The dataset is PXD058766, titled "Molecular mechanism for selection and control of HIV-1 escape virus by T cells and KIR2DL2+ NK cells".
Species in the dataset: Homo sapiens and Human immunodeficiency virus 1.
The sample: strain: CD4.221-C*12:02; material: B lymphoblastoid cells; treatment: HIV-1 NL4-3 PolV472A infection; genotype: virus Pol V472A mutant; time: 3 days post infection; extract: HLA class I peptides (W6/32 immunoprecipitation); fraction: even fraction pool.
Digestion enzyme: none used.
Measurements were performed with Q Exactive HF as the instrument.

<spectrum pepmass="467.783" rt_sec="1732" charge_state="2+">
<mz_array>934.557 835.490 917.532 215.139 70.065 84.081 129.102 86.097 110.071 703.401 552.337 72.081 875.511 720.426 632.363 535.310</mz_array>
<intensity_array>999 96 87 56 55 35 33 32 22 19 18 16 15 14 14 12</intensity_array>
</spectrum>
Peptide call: RAAPRPAPV (prob. 90%)
Modifications: none
Chemical formula: C41H71N15O10
Calculated mass: 933.5508 Da
Intensity explained: 79%
Cleavages seen: 2 of 8
Neutral mass: 933.551 Da
Order taken from the database: R1-R5, P6-A7, P8-V9
Marked peaks: imm(P) = 70.065 | imm(V) = 72.081 | y2 = 215.139 | b5-17 = 535.310 | b5 = 552.337 | b6-17 = 632.363 | b7-17 = 703.401 | b7 = 720.426 | p = 934.557